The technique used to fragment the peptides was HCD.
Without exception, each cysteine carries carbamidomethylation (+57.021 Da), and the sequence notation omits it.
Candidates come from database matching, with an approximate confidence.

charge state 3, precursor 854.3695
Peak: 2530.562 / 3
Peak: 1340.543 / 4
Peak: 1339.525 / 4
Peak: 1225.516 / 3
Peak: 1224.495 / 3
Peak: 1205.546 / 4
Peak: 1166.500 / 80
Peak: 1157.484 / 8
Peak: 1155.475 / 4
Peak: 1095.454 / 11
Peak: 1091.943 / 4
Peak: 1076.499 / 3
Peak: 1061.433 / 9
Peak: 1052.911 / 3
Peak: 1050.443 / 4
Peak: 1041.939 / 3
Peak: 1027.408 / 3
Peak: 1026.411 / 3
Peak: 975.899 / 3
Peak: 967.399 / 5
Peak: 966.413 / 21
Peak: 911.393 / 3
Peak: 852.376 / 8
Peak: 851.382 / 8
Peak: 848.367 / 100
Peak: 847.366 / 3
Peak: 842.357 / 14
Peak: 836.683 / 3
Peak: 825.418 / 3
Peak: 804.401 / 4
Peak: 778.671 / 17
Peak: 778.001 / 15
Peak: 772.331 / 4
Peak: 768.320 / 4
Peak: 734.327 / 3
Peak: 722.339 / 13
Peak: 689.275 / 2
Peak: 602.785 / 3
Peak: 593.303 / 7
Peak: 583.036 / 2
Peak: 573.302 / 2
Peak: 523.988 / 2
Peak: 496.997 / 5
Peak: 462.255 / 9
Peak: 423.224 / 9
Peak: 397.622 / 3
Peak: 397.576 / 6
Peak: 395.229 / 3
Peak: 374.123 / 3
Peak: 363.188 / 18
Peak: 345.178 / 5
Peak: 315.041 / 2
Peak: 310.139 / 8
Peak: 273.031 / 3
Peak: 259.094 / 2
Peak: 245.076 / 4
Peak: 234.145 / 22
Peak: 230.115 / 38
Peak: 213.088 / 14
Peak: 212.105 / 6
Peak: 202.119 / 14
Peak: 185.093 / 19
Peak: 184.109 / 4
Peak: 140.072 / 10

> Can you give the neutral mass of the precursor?
Subtract 1.00728 from the m/z and multiply the result by 3: 2560.087 Da.

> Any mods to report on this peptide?
No, there is none to report.

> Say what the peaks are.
{"y2 +SK": 234.145, "y3 +E": 363.188, "y4 +V": 462.255, "y5 +M": 593.303, "y6 +E": 722.339, "y7 +E": 851.382, "y8 +D": 966.413, "y9 +E": 1095.454, "y10 +E": 1224.495, "y11 +D": 1339.525, "y18²⁺": 1061.433, "y20²⁺ +PL": 1166.500, "y20³⁺": 778.001, "b2 +QT": 230.115, "y3-H2O": 345.178, "y18-NH3²⁺": 1052.911, "y20-H2O²⁺": 1157.484, "b2-H2O": 212.105, "b2-NH3": 213.088, "b3-NH3": 310.139, "b4-NH3": 423.224, "b10-NH3": 1076.499, "b11-NH3": 1205.546, "b11-H2O²⁺": 602.785, "b17-H2O²⁺": 975.899, "b20-H2O²⁺": 1155.475, "a2": 202.119, "precursor-H2O³⁺": 848.367, "internal ED": 245.076, "internal EE": 259.094, "internal EED": 374.123}

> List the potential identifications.
QTPLATHQSEEDEEDEEMVESK
Confidence: 0.99